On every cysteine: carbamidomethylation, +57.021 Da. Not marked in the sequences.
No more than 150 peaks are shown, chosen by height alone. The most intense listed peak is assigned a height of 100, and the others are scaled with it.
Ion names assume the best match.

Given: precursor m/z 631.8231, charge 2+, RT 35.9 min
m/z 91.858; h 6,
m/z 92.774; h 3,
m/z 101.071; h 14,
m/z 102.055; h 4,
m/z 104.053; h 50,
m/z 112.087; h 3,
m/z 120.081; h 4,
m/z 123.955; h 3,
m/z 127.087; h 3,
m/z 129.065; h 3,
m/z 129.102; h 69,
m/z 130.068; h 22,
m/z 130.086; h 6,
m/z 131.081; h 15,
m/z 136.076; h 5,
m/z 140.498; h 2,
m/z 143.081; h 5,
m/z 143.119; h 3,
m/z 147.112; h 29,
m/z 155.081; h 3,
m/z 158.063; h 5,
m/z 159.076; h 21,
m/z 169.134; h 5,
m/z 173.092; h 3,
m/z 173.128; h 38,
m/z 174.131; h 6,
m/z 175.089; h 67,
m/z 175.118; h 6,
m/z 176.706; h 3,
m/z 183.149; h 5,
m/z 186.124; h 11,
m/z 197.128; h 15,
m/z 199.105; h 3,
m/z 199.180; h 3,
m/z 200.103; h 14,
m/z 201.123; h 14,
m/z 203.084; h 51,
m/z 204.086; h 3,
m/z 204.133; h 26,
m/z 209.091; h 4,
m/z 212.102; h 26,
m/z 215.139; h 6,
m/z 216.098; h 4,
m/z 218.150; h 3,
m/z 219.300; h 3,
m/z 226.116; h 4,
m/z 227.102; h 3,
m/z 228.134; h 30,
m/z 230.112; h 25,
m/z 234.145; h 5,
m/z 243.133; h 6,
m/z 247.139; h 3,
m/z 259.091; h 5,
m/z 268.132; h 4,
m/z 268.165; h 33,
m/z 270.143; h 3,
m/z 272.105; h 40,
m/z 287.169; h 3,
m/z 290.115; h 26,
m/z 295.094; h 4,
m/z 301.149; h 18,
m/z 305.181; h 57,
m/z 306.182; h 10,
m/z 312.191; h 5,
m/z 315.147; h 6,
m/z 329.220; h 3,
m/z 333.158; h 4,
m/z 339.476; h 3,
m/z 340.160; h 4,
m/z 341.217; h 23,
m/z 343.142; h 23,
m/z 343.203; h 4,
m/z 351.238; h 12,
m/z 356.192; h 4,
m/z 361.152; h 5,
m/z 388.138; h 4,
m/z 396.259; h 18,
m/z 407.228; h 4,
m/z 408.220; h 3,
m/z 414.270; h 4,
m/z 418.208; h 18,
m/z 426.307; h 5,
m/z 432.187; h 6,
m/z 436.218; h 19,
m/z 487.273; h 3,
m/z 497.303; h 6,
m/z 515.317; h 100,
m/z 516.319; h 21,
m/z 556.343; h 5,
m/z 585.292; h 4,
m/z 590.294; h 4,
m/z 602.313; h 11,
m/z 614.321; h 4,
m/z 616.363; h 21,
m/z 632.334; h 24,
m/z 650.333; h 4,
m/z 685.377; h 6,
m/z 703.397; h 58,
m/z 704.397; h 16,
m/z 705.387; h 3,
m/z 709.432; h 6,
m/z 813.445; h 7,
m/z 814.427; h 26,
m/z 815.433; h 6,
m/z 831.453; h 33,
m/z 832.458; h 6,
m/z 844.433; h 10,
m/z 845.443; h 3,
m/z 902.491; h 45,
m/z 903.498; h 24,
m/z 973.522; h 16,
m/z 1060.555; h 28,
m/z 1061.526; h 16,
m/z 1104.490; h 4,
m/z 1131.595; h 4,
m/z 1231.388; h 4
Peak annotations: immonium Q (101.071) | immonium M (104.053) | y_1-H2O (129.102) | y_1-NH3 (130.086) | int. AS-CO (131.081) | int. AA (143.081) | y_1 (147.112) | int. AS (159.076) | a_2 (175.089) | y_2-H2O (186.124) | int. IT-H2O (197.128) | int. TP (199.105) | int. AQ (200.103) | b_2 (203.084) | b_2 iso1 (204.086) | y_2 (204.133) | int. ASA-H2O (212.102) | int. IT (215.139) | int. QS (216.098) | int. ASA (230.112) | b_3-H2O (272.105) | y_3-H2O (287.169) | b_3 (290.115) | int. ASAA (301.149) | y_3 (305.181) | y_3 iso1 (306.182) | int. TPI (312.191) | a_4 (333.158) | b_4-H2O (343.142) | b_4 (361.152) | y_8-H2O(2+) (407.228) | b_5 (432.187) | y_5-H2O (497.303) | y_5 (515.317) | y_5 iso1 (516.319) | y_6 (616.363) | y_7 (703.397) | y_7 iso1 (704.397) | y_8-H2O (813.445) | y_8-NH3 (814.427) | y_8-NH3 iso1 (815.433) | y_8 (831.453) | y_8 iso1 (832.458) | y_9 (902.491) | y_9 iso1 (903.498) | y_10 (973.522) | y_11 (1060.555) | y_12 (1131.595)
Proposed peptide: MASAAQSTPITGK
Posterior probability: 0.99
PTMs: none
Matched intensity: 68%
Bonds covered: 11 of 12
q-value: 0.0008
Protein: ATP synthase subunit beta, mitochondrial (ATP2, P00830)
Organism: Saccharomyces cerevisiae
Precursor neutral mass: 1261.632 Da
Order taken from the database: P9-I10

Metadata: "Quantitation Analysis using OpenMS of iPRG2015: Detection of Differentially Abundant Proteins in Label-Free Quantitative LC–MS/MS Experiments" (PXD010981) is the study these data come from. The specimen is from Saccharomyces cerevisiae. Sample conditions: strain: S288c (ATCC 204508); material: tryptic digest of whole cells with spiked-in protein digests; spike-in mixture: sample 1. Protein cleavage by trypsin. Spectra were recorded on Q Exactive using HCD fragmentation.